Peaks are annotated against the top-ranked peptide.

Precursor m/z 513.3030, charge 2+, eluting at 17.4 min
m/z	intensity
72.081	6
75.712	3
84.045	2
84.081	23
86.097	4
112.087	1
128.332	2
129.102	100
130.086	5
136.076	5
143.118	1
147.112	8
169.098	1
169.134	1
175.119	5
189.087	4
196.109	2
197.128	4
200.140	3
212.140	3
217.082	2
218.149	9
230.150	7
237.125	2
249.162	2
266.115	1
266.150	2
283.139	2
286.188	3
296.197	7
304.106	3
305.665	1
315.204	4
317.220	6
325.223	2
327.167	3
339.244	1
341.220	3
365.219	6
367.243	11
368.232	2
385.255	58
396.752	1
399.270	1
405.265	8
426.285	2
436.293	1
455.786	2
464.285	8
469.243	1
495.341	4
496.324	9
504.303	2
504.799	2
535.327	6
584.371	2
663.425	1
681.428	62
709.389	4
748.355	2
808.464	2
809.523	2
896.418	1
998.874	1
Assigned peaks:
129.102: y1-H2O
681.428: y7
84.081: Imm-K-NH3
218.149: y2
405.265: y8^2
147.112: y1
464.285: internal PAPVV
296.197: internal PVV
365.219: internal PAPV
72.081: Imm-V
535.327: internal PAPVVA
317.220: y3
130.086: y1-NH3
709.389: b7
189.087: a2
327.167: b3-H2O
341.220: y7^2
200.140: y2-H2O
584.371: y6
217.082: b2
455.786: y9^2
809.523: y8
504.799: p-NH3^2
266.150: internal PAP
808.464: b8
504.303: p-H2O^2
396.752: y8-NH3^2
305.665: b6^2
Candidate peptides:
#1 DTKPAPVVAK (confidence 99%)
Precursor mass error: -0.2 ppm; Matched intensity: 64%; Backbone bonds with an ion: 8 of 9; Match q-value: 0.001; Order taken from the database: A5-P6

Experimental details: The material is from Maribacter sp. MAR_2009_72. Conditions of this sample: strain: MAR_2009_72 (DSM 29384); material: cells; medium: HaHa_100V with 0.3 g/L casamino acids; treatment: galactose; dose: 2 g/L; time: harvest at OD600 0.25. The protein sample was treated with trypsin for digestion. MS instrument: Q Exactive HF | fragmentation: HCD.